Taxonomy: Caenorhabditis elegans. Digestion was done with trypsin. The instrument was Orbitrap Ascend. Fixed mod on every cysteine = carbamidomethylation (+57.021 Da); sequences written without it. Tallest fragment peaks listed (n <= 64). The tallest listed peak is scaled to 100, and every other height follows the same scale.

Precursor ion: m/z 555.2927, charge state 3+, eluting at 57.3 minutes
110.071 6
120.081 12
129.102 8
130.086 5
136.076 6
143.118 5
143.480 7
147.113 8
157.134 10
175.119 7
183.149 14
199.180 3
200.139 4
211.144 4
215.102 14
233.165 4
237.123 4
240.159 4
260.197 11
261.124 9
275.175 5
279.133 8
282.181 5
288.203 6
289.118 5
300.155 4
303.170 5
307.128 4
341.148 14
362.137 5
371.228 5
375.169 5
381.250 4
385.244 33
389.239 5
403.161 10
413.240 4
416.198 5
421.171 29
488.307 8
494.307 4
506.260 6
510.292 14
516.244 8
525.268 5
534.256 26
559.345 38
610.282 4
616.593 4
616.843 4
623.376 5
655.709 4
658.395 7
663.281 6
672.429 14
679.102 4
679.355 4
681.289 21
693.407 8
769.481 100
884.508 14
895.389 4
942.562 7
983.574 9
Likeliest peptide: [+42.0106]-TYNIM[+15.9949]VDPIAVEIK, 85%
Mods: acetylation on the N-terminus and oxidation on M5 | Chemical formula: C75H122N16O24S | Calculated monoisotopic mass: 1662.8539 Da | Error: +1.4 ppm | Backbone bonds with an ion: 12 of 13 | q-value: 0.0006 | Protein: Chromosome condensation protein dpy-27 (dpy-27, P48996) | Protein positions: 1328-1341 | Protein's organism: Caenorhabditis elegans | Neutral mass: 1662.856 Da
Identified fragments:
y1-H2O+: 129.102
y1-NH3+: 130.086
Imm-Y: 136.076
y1+: 147.113
int PI-CO: 183.149
int PI: 211.144
int VD: 215.102
y2+: 260.197
a2+: 279.133
int PIA: 282.181
b2-H2O+: 289.118
int AVE: 300.155
b2+: 307.128
int M[+15.9949]VD: 362.137
y3-H2O+: 371.228
int NIM[+15.9949]: 375.169
int PIAV: 381.250
y7++: 385.244
y3+: 389.239
b3-H2O+: 403.161
int IAVE: 413.240
b3+: 421.171
y4+: 488.307
a4+: 506.260
int PIAVE: 510.292
b4-H2O+: 516.244
b4+: 534.256
y5+: 559.345
int PIAVEI: 623.376
b5-H2O+: 663.281
y6+: 672.429
b5+: 681.289
y7+: 769.481
y8+: 884.508
b7+: 895.389
y9+: 983.574